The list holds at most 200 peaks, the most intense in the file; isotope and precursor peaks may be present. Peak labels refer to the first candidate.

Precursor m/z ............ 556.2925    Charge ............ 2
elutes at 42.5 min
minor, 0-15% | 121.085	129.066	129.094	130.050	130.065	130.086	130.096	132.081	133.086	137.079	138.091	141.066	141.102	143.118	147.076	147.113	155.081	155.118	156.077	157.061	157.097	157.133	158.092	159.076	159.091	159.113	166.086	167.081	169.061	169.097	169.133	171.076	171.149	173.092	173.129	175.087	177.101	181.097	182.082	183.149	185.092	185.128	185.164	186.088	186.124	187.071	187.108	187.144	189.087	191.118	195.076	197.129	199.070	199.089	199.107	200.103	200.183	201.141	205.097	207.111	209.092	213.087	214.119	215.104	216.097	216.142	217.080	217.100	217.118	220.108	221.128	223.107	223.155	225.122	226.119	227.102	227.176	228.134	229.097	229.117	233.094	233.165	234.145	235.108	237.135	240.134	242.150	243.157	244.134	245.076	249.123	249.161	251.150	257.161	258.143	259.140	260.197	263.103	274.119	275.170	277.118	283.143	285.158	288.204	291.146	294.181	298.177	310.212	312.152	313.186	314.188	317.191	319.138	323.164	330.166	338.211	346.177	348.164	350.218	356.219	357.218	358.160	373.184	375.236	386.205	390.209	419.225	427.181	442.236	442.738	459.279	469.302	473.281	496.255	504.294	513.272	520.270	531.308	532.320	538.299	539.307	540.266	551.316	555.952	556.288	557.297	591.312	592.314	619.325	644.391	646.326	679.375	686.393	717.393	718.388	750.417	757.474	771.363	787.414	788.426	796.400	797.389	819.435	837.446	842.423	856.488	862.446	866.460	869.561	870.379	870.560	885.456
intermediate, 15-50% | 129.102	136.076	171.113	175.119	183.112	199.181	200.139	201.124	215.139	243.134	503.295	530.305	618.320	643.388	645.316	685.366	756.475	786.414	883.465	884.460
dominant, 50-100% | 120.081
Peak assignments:
mz,ion
175.12,y_1
375.24,y_3
538.30,y_4
685.37,y_5
786.41,y_6
883.47,y_7
442.24,y_7 2+
229.12,b_2
158.09,y_1-NH3
201.12,a_2
298.18,a_3
346.18,PTF internal
120.08,imm(F)
136.08,imm(Y)
121.09,imm(F) M+1
137.08,imm(Y) M+1
442.74,y_7 2+ M+1
539.31,y_4 M+1
787.41,y_6 M+1
Peptide call: IDPTFYLSR
Probability: 0.90
Chemical formula: C52H78N12O15 | Theoretical neutral mass: 1110.5710 Da | Precursor mass error: -0.5 ppm | Cleavages seen: 6 of 8 | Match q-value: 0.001 | Cleavage: one end was not made by the enzyme | Residues whose order the peaks leave open: I1-D2, L7-S8

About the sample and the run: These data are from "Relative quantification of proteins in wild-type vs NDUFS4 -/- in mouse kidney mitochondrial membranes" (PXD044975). Sample organism: Mus musculus. The study examines how loss of complex I subunit NDUFS4, in a mouse model of Leigh syndrome, affects complex I structure, assembly and function. This dataset gives label-free relative quantification of proteins in kidney mitochondrial membranes from wild-type and ndufs4 knockout littermates, with repeated injections of one sample per genotype. Experimental condition: material: kidney mitochondrial membranes; genotype: wild type; health: healthy; time: age 4-5 weeks. Proteins were cut into peptides with trypsin. For these measurements the instrument was Q Exactive HF and fragmentation was done by HCD.